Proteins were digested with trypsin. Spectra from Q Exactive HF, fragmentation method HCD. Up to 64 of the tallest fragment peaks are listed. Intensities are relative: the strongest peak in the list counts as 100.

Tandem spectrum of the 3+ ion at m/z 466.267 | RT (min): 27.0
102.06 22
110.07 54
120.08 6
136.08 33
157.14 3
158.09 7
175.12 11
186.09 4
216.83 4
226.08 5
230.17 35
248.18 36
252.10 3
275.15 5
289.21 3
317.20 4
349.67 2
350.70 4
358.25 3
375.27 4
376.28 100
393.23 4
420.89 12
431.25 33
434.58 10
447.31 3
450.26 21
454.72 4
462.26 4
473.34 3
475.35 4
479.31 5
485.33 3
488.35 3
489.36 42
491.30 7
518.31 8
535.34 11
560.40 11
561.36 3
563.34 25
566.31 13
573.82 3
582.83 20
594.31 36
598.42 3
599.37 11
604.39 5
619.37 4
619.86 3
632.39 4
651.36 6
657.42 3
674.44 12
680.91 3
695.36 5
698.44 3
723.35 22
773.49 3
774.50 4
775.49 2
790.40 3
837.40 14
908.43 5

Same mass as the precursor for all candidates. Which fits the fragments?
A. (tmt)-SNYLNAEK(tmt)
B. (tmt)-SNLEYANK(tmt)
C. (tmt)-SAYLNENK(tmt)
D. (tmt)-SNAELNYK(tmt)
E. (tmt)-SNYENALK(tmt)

Answer E: (tmt)-SNYENALK(tmt). Counting the matched b and y ions gives 4 for A, 4 for B, 3 for C, 3 for D and 10 for E.

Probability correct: 99%
Matched peaks: 376.28 is y(1), 489.36 is y(2), 560.40 is y(3), 674.44 is y(4), 317.20 is b(1), 431.25 is b(2), 594.31 is b(3), 723.35 is b(4), 837.40 is b(5), 908.43 is b(6), 657.42 is y(4)-17, 289.21 is a(1), 566.31 is a(3), 695.36 is a(4), 158.09 is int. NA-28, 186.09 is int. NA, 102.06 is Imm-E, 136.08 is Imm-Y, 230.17 is tag ion